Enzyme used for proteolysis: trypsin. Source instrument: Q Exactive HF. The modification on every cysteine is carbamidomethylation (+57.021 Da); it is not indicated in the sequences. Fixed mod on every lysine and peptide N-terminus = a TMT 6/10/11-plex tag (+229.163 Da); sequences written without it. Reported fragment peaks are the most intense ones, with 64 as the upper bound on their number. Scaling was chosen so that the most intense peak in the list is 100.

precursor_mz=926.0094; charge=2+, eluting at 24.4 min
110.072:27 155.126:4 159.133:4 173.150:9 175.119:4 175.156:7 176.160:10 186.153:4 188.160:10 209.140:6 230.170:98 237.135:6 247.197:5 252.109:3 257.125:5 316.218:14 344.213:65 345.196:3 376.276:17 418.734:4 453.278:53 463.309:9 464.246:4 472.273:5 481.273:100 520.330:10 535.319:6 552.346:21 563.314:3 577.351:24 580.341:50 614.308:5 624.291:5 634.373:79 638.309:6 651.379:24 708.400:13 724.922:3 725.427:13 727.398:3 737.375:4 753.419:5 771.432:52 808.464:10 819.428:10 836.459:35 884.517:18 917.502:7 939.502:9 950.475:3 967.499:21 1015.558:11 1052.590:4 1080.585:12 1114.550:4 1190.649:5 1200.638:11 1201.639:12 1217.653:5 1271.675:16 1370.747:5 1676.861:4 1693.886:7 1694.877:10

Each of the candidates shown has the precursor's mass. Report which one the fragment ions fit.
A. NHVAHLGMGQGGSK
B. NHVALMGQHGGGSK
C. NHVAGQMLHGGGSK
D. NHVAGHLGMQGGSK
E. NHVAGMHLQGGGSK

C

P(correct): 99%
Annotated peaks:
| m/z | ion |
|---|---|
| 481.273 | b2 |
| 230.170 | cleaved tag |
| 634.373 | y5 |
| 344.213 | b1 |
| 453.278 | a2 |
| 771.432 | y6 |
| 580.341 | b3 |
| 836.459 | b6 |
| 110.072 | imm. H |
| 651.379 | b4 |
| 577.351 | y4 |
| 967.499 | b7 |
| 552.346 | a3 |
| 884.517 | y7 |
| 376.276 | y1 |
| 1271.675 | y11 |
| 316.218 | a1 |
| 708.400 | b5 |
| 1080.585 | b8 |
| 1201.639 | y10 iso1 |
| 1200.638 | y10 |
| 1015.558 | y8 |
| 819.428 | b6-NH3 |
| 520.330 | y3 |
| 808.464 | a6 |
| 939.502 | a7 |
| 463.309 | y2 |
| 917.502 | prec-NH3^2+ |
| 237.135 | internal HV |
| 209.140 | internal HV-CO |
| 1370.747 | y12 |
| 257.125 | internal AGQ |
| 1217.653 | b9 |
| 753.419 | y6-H2O |
| 1052.590 | a8 |
| 464.246 | b2-NH3 |
| 563.314 | b3-NH3 |
| 252.109 | internal HGG |
| 950.475 | b7-NH3 |